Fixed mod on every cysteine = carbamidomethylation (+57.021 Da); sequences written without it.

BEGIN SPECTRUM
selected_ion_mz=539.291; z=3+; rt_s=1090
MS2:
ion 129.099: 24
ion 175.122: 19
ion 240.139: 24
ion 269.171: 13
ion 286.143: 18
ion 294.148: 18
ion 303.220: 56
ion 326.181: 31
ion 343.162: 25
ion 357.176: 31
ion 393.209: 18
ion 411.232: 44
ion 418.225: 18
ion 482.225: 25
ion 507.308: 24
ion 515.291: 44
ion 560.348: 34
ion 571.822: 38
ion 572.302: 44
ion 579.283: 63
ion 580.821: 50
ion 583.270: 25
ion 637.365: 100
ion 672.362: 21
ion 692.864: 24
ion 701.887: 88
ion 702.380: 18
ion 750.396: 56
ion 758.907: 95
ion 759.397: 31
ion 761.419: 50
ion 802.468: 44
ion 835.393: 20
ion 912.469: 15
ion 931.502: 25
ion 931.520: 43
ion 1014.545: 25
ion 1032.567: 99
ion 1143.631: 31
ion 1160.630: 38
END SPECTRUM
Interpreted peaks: 175.122 = y1 +R, 303.220 = y2 +K, 560.348 = y4 +KE, 802.468 = y6 +LE, 931.520 = y7 +E, 1032.567 = y8 +T, 1160.630 = y9 +Q, 580.821 = y9++, 637.365 = y10++ +L, 701.887 = y11++ +E, 758.907 = y12++ +N, 343.162 = b3 +VNE, 672.362 = y5-NH3, 1014.545 = y8-H2O, 571.822 = y9-H2O++, 572.302 = y9-NH3++, 692.864 = y11-H2O++, 750.396 = y12-NH3++, 357.176 = int NEL
Best hit: VNELQTELEKEKR [very strong, 99%]
Monoisotopic mass: 1614.8577 Da | Intensity explained: 62% | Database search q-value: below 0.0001 | Order not shown by the fragments: L8-E9, K10-E11

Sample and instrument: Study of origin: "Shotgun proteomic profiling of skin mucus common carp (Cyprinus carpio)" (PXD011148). Biological source: Cyprinus carpio. The sample: material: skin mucus; treatment: non-exposed control; group: non-exposed control. Peptides were produced with trypsin as the protease. The spectra were recorded on TripleTOF 5600.